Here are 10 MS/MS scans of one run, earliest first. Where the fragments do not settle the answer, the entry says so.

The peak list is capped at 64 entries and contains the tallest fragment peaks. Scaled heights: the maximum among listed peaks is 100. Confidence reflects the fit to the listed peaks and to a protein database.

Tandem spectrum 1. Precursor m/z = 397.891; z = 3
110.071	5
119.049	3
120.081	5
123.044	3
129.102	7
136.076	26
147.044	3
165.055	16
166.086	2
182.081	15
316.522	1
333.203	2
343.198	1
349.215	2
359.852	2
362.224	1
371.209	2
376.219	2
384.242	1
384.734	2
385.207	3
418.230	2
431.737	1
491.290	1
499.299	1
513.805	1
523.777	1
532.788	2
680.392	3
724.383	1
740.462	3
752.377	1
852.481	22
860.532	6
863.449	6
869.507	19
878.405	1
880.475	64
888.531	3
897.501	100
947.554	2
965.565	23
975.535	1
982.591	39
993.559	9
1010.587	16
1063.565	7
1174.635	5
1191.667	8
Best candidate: KQRQRAEIY [fairly confident]
Matched intensity: 70% | Protein match: Small vasohibin-binding protein (SVBP, Q8N300) | Taxon: Homo sapiens
Annotation:
| m/z | ion |
|---|---|
| 120.081 | b_2-H2O++ |
| 136.076 | immonium Y |
| 182.081 | y_1 |
| 349.215 | b_5++ |
| 376.219 | b_6-NH3++ |
| 384.734 | b_6++ |
| 523.777 | y_8-NH3++ |
| 680.392 | b_5-NH3 |
| 869.507 | a_7 |
| 880.475 | b_7-NH3 |
| 897.501 | b_7 |
| 982.591 | a_8 |
| 993.559 | b_8-NH3 |
| 1010.587 | b_8 |
| 1063.565 | y_8 |
| 1191.667 | precursor |

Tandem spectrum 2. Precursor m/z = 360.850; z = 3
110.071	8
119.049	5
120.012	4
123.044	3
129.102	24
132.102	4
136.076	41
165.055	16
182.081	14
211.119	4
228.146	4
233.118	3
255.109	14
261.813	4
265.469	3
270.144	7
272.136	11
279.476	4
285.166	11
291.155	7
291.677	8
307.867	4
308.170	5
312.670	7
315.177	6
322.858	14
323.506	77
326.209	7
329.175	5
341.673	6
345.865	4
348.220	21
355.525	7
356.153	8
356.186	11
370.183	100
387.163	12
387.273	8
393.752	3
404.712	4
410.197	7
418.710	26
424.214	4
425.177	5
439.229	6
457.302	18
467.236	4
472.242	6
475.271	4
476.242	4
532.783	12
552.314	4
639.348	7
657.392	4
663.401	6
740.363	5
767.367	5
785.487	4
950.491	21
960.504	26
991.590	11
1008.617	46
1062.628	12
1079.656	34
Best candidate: unidentified

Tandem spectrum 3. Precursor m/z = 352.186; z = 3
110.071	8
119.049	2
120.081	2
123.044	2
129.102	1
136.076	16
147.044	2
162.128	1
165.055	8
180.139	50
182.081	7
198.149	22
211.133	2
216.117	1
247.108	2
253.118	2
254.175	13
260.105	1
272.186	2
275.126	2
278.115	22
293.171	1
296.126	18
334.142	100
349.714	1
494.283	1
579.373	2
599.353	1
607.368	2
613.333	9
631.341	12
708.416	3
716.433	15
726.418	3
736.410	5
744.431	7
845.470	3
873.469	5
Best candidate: HHRISLEY [fairly confident]
Matched intensity: 25% | Protein match: E3 ubiquitin-protein ligase BRE1B (RNF40, O75150) | Taxon: Homo sapiens
Annotation:
| m/z | ion |
|---|---|
| 110.071 | immonium H |
| 136.076 | immonium Y |
| 182.081 | y_1 |
| 216.117 | b_3++ |
| 275.126 | b_2 |
| 613.333 | b_5-H2O |
| 631.341 | b_5 |
| 716.433 | a_6 |
| 726.418 | b_6-H2O |
| 744.431 | b_6 |
| 845.470 | a_7 |
| 873.469 | b_7 |

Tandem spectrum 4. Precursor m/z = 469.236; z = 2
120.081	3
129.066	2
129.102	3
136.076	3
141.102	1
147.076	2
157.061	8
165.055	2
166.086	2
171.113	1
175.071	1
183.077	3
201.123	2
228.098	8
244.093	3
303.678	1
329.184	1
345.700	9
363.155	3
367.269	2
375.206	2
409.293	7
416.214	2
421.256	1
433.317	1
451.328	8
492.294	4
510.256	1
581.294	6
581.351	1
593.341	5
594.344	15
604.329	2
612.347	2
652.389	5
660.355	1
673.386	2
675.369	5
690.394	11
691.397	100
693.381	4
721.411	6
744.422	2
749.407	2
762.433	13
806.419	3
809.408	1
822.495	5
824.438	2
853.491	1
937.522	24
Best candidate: GADIASKEF [fairly confident]
Matched intensity: 6% | Protein match: Lysine-specific demethylase 5B (KDM5B, Q9UGL1) | Taxon: Homo sapiens
Annotation:
| m/z | ion |
|---|---|
| 120.081 | immonium F |
| 129.066 | b_2 |
| 166.086 | y_1 |
| 244.093 | b_3 |
| 510.256 | y_4 |
| 581.294 | y_5 |
| 809.408 | y_7 |
Probably mixed in: SSAPTARVF (2+, m/z 468.25): b_2 175.071, y_3 421.256, y_4 492.294, y_5 593.341, y_6 690.394

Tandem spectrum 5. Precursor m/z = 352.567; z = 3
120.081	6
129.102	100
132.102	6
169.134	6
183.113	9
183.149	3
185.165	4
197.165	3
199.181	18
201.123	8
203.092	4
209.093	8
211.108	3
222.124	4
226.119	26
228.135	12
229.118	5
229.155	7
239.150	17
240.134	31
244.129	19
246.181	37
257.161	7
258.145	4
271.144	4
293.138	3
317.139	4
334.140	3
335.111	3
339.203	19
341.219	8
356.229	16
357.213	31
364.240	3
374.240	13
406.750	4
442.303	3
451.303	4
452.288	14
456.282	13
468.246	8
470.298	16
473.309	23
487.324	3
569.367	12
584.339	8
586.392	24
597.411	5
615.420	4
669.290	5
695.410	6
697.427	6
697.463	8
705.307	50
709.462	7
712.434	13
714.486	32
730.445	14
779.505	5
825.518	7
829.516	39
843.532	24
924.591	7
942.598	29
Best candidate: ILDKIVQKV [tentative]; else VLLDKIKNL [tentative]
The evidence is split between these peptides.
Annotation, assuming the first:
| m/z | ion |
|---|---|
| 199.181 | a_2 |
| 229.155 | y_2-NH3 |
| 246.181 | y_2 |
| 341.219 | int. IVQ |
| 356.229 | y_3-H2O |
| 357.213 | y_3-NH3 |
| 374.240 | y_3 |
| 406.750 | y_7-NH3++ |
| 442.303 | a_4 |
| 452.288 | b_4-H2O |
| 456.282 | y_4-NH3 |
| 470.298 | b_4 |
| 473.309 | y_4 |
| 569.367 | y_5-NH3 |
| 586.392 | y_5 |
| 697.463 | y_6-NH3 |
| 714.486 | y_6 |
| 829.516 | y_7 |
| 924.591 | y_8-H2O |
| 942.598 | y_8 |

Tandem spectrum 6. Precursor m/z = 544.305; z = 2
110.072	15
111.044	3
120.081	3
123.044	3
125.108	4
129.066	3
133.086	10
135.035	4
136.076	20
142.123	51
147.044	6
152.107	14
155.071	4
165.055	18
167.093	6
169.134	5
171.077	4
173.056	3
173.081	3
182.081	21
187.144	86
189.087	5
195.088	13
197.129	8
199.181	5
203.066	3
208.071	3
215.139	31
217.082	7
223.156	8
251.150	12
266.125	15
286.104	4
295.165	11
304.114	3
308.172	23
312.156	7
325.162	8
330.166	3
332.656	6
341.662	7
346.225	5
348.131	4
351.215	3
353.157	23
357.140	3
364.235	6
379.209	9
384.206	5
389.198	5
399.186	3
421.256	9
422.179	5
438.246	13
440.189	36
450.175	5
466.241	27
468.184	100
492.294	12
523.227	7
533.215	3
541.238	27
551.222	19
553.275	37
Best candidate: no reliable match

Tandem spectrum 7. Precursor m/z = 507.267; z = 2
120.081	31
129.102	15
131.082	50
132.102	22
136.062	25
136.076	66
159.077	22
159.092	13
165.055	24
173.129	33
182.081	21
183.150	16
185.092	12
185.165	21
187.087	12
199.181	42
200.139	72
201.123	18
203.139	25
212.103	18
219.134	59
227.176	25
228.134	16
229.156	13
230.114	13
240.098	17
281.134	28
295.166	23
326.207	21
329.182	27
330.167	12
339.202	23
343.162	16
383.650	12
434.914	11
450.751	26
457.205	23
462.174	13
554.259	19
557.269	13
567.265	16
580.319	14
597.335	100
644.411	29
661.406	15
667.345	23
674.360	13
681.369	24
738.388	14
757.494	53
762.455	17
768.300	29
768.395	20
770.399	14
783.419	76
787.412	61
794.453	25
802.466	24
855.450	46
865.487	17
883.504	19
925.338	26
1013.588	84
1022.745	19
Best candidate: NLDNPIQTV [fairly confident]
Matched intensity: 17%
Annotation:
| m/z | ion |
|---|---|
| 200.139 | a_2 |
| 201.123 | y_2-H2O |
| 219.134 | y_2 |
| 228.134 | b_2 |
| 329.182 | y_3-H2O |
| 330.167 | y_3-NH3 |
| 343.162 | b_3 |
| 457.205 | b_4 |
| 554.259 | b_5 |
| 667.345 | b_6 |
| 768.395 | y_7-H2O |

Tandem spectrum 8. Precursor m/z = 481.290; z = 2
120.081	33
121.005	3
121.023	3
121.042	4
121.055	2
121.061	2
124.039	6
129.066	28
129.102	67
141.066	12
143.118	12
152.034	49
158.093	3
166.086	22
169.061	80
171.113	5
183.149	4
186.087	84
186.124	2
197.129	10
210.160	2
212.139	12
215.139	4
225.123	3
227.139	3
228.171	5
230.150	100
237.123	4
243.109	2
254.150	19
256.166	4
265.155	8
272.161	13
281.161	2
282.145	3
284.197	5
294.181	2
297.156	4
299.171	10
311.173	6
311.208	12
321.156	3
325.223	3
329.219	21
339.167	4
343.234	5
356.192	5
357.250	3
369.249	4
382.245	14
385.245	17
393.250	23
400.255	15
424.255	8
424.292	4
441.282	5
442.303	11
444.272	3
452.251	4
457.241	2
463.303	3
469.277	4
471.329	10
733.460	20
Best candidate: no peptide assigned

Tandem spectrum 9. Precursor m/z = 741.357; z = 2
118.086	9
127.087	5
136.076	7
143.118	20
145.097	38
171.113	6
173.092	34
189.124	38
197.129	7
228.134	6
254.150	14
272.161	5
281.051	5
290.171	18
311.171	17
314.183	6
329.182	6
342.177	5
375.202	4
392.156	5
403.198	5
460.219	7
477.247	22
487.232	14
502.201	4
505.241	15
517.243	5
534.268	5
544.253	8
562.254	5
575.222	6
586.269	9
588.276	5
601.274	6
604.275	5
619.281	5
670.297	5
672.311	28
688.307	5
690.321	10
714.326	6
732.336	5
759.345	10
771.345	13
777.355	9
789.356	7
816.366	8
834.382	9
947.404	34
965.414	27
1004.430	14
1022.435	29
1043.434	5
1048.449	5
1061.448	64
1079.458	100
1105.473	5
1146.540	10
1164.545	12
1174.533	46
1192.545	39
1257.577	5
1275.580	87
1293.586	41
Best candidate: unknown

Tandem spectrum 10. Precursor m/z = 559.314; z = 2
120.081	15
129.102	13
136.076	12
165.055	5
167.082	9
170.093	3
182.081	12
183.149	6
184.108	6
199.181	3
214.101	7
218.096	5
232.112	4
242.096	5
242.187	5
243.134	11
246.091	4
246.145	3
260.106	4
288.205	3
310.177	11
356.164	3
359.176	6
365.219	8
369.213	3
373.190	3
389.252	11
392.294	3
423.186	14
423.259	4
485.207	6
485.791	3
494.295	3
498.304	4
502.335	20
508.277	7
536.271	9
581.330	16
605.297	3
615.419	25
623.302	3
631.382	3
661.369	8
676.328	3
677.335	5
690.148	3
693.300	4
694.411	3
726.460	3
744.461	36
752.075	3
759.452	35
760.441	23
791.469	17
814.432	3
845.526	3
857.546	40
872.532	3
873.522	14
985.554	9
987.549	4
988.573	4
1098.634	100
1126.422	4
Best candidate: not identified

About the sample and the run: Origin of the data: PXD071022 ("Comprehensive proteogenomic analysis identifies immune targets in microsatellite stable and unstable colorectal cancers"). The biological source of the sample is Homo sapiens. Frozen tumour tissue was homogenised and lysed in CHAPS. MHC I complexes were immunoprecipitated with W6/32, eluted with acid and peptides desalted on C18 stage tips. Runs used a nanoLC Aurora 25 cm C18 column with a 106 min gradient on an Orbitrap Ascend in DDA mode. Sample details: material: primary tumor tissue (colon); clinical group: colorectal adenocarcinoma; extract: HLA class I peptides (W6/32 immunoprecipitation). Keep in mind that nobody digested this sample with a protease before measuring it. Acquired on Orbitrap Ascend.